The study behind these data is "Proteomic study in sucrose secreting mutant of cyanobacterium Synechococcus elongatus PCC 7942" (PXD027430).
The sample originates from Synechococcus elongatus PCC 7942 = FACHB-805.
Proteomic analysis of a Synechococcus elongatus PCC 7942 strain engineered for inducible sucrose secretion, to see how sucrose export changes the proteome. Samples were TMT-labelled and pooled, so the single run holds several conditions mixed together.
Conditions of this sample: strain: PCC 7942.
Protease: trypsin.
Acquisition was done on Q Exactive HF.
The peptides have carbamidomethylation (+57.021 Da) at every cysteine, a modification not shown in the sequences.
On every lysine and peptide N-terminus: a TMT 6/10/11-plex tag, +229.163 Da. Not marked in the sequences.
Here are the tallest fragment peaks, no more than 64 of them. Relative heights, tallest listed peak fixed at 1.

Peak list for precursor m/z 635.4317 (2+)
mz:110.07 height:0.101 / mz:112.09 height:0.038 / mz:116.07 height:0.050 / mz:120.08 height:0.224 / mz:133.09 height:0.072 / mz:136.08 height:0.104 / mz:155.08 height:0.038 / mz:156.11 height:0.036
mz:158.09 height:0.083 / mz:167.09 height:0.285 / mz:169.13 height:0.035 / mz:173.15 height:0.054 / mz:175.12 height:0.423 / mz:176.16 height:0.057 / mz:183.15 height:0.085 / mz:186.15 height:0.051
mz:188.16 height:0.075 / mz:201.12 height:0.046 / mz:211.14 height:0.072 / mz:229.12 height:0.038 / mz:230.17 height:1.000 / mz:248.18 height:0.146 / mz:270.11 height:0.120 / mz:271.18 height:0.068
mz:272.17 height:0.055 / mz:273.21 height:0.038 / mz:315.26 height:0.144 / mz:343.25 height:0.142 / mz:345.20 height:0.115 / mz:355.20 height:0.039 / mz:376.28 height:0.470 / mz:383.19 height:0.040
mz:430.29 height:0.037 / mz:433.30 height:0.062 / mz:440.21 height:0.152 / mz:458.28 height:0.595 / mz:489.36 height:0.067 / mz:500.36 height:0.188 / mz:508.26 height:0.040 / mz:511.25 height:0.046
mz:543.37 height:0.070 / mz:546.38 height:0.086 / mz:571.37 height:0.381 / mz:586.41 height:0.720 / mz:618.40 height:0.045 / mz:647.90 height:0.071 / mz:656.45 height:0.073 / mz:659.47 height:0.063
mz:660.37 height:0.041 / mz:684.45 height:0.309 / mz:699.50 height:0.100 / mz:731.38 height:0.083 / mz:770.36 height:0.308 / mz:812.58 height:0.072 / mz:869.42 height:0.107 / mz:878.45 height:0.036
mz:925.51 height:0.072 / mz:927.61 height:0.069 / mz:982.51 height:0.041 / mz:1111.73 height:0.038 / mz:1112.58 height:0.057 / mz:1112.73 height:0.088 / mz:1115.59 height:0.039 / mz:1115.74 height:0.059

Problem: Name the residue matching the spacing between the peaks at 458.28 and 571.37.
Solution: Difference 113.09, in line with leucine or isoleucine (L/I) (residue mass 113.08).

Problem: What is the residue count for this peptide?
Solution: It contains 7 residues.

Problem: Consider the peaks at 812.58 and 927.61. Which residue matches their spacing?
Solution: The residue mass of aspartate (D) is 115.03, which matches the gap of 115.03.

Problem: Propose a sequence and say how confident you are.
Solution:
1. IDLLPLK [0.99]

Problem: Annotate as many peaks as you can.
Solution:
230.17 → intact tag
315.26 → a1
343.25 → b1
376.28 → y1
430.29 → a2
458.28 → b2
489.36 → y2
543.37 → a3
571.37 → b3
586.41 → y3
656.45 → a4
684.45 → b4
699.50 → y4
812.58 → y5
927.61 → y6

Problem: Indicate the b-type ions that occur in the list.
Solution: b1, b2, b3 and b4.

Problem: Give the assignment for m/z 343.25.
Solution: The peak at m/z 343.25 is b1: the first residue (I), charge 1+.